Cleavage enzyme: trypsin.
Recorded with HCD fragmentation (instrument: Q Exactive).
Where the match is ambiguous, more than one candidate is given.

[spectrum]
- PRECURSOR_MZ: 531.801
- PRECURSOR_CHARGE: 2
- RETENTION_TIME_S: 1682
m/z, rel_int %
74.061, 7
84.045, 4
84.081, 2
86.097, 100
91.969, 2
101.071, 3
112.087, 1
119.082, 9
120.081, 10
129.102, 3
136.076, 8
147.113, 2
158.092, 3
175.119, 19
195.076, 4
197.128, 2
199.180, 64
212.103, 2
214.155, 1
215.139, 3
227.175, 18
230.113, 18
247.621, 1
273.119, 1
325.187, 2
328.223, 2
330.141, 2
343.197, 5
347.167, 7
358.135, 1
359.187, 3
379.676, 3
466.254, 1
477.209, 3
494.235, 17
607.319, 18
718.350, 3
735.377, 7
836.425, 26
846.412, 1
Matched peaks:
175.119,y1 +R
347.167,y3 +GD
494.235,y4 +F
247.621,y4++
607.319,y5 +L
735.377,y6 +Q
836.425,y7 +T
227.175,b2 +LI
328.223,b3 +T
158.092,y1-NH3
273.119,y2-NH3
330.141,y3-NH3
477.209,y4-NH3
718.350,y6-NH3
359.187,y6-H2O++
466.254,y8-H2O++
199.180,a2
197.128,internal IT-H2O
212.103,internal TQ-H2O
215.139,internal IT
230.113,internal TQ
325.187,internal ITQ-H2O
343.197,internal ITQ
74.061,immonium T
84.045,immonium Q-NH3
86.097,immonium L/I
101.071,immonium Q
112.087,immonium R-NH3
120.081,immonium F
Putative peptide: LITQLFGDR
Assignment confidence: 99%
Modifications: none | Chemical formula: C48H79N13O14 | Backbone bonds with an ion: 6 of 8 | Protein: Pyruvate:ferredoxin oxidoreductase (nifJ, A0A2N5NY22) | Residues: 830-838 | Observed mass: 1061.587 Da | Stretches of unproven order: G7-D8